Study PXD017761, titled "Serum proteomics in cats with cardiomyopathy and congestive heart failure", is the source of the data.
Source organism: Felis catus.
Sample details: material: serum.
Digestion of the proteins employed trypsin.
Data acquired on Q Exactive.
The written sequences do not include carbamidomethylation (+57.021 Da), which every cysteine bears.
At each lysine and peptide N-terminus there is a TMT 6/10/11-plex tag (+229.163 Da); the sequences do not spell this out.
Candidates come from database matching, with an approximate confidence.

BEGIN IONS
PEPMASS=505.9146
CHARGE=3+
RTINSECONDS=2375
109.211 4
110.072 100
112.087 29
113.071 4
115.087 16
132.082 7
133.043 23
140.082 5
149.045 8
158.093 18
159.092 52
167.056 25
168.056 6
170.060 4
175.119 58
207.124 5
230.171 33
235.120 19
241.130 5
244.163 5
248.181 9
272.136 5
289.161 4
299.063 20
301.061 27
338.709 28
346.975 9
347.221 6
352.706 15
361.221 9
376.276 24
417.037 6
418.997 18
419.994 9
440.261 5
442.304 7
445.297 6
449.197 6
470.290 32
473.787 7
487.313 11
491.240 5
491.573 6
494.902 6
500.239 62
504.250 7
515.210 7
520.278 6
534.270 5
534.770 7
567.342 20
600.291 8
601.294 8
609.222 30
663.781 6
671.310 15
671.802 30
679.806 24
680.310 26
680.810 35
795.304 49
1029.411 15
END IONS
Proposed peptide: TRPHWCCNR - confident, 99%
Calculated monoisotopic mass: 1514.7186 Da; Precursor mass error: +2.2 ppm; Matched intensity: 59%; Bonds covered: 6 of 8; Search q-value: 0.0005; From protein: Extracellular matrix protein 1 (ECM1, A0ABI7ZTE5); Organism: Felis catus; Measured neutral mass: 1514.722 Da
Identified fragments: 110.07 imm H; 112.09 imm R-NH3; 133.04 imm C(cam); 158.09 y1-NH3; 159.09 imm W; 175.12 y1; 207.12 internal-PH-CO; 230.17 tag ion; 235.12 internal-PH; 244.16 b2++; 272.14 y2-NH3; 289.16 y2; 352.71 b4-NH3++; 361.22 b4++; 449.20 y3; 470.29 b2-NH3; 487.31 b2; 500.24 p-NH3+++; 515.21 y7++; 534.27 b6++; 534.77 b6++ 13C; 567.34 b3-NH3; 609.22 y4; 671.31 b8++; 795.30 y5; 1029.41 y7